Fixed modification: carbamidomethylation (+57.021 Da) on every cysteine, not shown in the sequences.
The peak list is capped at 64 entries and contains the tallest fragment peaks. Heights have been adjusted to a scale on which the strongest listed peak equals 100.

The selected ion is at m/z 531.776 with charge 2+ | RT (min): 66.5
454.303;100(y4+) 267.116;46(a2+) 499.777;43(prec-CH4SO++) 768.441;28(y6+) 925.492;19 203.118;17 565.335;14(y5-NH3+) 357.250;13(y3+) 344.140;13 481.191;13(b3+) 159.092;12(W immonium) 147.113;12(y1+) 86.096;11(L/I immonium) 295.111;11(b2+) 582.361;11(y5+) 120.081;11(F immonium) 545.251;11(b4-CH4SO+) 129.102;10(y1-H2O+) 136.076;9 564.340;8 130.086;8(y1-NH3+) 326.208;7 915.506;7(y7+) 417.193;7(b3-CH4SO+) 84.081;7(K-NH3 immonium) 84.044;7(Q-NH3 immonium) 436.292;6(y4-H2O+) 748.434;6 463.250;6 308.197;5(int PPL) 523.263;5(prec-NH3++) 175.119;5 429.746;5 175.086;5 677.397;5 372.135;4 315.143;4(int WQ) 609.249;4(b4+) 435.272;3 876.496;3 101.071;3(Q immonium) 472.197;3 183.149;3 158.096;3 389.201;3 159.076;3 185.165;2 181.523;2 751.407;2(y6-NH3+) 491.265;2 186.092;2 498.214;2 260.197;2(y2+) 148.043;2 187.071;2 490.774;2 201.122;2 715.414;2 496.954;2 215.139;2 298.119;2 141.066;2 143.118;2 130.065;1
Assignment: M[+15.9949]FWQPPLK
Probability: 0.99
Close rivals: none found
Molecular formula: C52H75N11O11S; Protein: Protein TIC 100 (KIW84_057159, A0A9D4X3G5); Species: Pisum sativum; Precursor neutral mass: 1061.537 Da

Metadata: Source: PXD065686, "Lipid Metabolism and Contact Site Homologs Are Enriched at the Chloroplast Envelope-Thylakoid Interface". Sampled organism(s): Lathyrus oleraceus. The sample: material: chloroplast membrane fraction; extract: sucrose gradient membrane fraction, in-gel tryptic digest. The digestion used trypsin. Source instrument: Orbitrap Eclipse.